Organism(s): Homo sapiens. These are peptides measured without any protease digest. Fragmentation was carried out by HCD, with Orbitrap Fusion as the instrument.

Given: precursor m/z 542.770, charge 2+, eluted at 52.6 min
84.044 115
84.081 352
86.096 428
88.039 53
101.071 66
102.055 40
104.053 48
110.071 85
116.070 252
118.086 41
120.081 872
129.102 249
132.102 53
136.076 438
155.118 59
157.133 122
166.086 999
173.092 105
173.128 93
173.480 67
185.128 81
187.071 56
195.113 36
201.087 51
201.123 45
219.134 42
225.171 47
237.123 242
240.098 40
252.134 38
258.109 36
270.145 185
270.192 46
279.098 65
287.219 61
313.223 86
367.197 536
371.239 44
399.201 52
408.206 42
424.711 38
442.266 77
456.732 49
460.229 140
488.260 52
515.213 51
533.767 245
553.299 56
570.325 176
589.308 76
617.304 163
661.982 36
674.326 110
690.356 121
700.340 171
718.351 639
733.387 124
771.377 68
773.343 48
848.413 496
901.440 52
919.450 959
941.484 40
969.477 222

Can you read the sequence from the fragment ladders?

The precursor at m/z 542.770, charge 2+, has a neutral mass of 1083.525 Da.

Take water plus a proton (19.018) as the start and read the y series from the C-terminus:
y1 166.086: +147.068 = F
y2 237.123: +71.037 = A
y4 515.213: +278.090 = a gap consistent with D + Y, or F + M, or M + M(+15.99)
Whole peptide (MH+) minus the last y ion: 569.32 = a gap (residues unknown)

b series from the N-terminal end, starting value H+ (1.007):
b ion 313.223: +312.216 = possibly R + R
b ion 442.266: +129.043 = E
b ion 570.325: +128.059 = Q
b ion 733.387: +163.062 = Y
b ion 848.413: +115.026 = D
b ion 919.450: +71.037 = A
Last b -> MH+ - H2O (whole peptide): 147.07 = F

These singly charged ions give only part of the sequence: {312.216}EQYDAF.

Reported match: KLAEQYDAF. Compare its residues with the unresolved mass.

- KLA: calculated 312.216, observed 312.216
Peptide mass: 1083.524 Da (calculated).

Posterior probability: 0.99
Peak assignments: 166.086 = y1, 237.123 = y2, 515.213 = y4, 313.223 = b3, 442.266 = b4, 570.325 = b5, 733.387 = b6, 367.197 = b6^2, 848.413 = b7, 424.711 = b7^2, 919.450 = b8, 460.229 = b8^2, 553.299 = b5-NH3, 901.440 = b8-H2O, 533.767 = precursor-H2O^2, 157.133 = int LA-CO, 173.092 = int AE-CO, 185.128 = int LA, 187.071 = int DA, 201.087 = int AE, 240.098 = int EQ-H2O, 258.109 = int EQ, 279.098 = int YD, 84.044 = immonium E-H2O, 84.081 = immonium K-NH3, 86.096 = immonium L/I, 88.039 = immonium D, 101.071 = immonium Q, 102.055 = immonium E, 120.081 = immonium F, 136.076 = immonium Y